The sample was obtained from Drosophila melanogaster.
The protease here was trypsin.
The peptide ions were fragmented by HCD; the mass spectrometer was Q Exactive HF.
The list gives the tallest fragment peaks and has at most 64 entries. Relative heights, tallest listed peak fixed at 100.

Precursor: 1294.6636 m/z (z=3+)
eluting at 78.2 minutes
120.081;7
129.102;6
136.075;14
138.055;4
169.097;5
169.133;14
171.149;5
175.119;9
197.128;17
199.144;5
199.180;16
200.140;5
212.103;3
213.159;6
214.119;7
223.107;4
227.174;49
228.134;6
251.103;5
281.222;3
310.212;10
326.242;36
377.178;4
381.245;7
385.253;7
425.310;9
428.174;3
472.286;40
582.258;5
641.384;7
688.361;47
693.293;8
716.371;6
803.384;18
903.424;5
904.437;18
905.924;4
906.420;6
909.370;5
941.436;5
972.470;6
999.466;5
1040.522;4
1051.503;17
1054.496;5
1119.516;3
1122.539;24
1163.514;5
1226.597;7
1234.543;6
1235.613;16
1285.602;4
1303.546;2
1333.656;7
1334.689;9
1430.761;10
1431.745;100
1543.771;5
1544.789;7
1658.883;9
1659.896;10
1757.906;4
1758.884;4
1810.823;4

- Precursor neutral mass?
  3880.969 Da, where the mass equals 3 times (m/z − 1.00728).

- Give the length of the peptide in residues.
  Number of residues: 35.

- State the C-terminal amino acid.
  Arginine, symbol R.

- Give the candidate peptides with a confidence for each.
  LLVVTDPNTDHQPIMEASYVNIPVIAFTN(deam)TDSPLR, probability 0.99

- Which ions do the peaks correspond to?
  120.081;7 [imm. F]
129.102;6 [?]
136.075;14 [imm. Y]
138.055;4 [?]
169.097;5 [?]
169.133;14 [int PV-CO]
171.149;5 [int VV-CO]
175.119;9 [y1]
197.128;17 [int PV]
199.144;5 [int VV]
199.180;16 [a2]
200.140;5 [?]
212.103;3 [int PN]
213.159;6 [int LV]
214.119;7 [int VN]
223.107;4 [int SY-CO]
227.174;49 [b2]
228.134;6 [y4-NH3++]
251.103;5 [int SY]
281.222;3 [?]
310.212;10 [int IPV]
326.242;36 [b3]
377.178;4 [int YVN]
381.245;7 [int PVIA]
385.253;7 [y3]
425.310;9 [b4]
428.174;3 [int TDPN]
472.286;40 [y4]
582.258;5 [?]
641.384;7 [b6]
688.361;47 [y6]
693.293;8 [int PNTDHQ]
716.371;6 [y13++]
803.384;18 [y7]
903.424;5 [?]
904.437;18 [y8]
905.924;4 [?]
906.420;6 [?]
909.370;5 [?]
941.436;5 [?]
972.470;6 [b18-H2O++]
999.466;5 [?]
1040.522;4 [?]
1051.503;17 [y9]
1054.496;5 [b19-NH3++]
1119.516;3 [?]
1122.539;24 [y10]
1163.514;5 [?]
1226.597;7 [?]
1234.543;6 [?]
1235.613;16 [y11]
1285.602;4 [?]
1303.546;2 [?]
1333.656;7 [b12]
1334.689;9 [y12]
1430.761;10 [?]
1431.745;100 [y13]
1543.771;5 [?]
1544.789;7 [?]
1658.883;9 [y15]
1659.896;10 [y15 iso1]
1757.906;4 [?]
1758.884;4 [?]
1810.823;4 [?]

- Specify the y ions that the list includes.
  y1, y3, y4, y6, y7, y8, y9, y10, y11, y12, y13 and y15.

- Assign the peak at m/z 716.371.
  Ion y13++ is the peak at m/z 716.371: the last 13 residues (PVIAFTNTDSPLR), charge 2+.

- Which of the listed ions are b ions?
  b2, b3, b4, b6 and b12.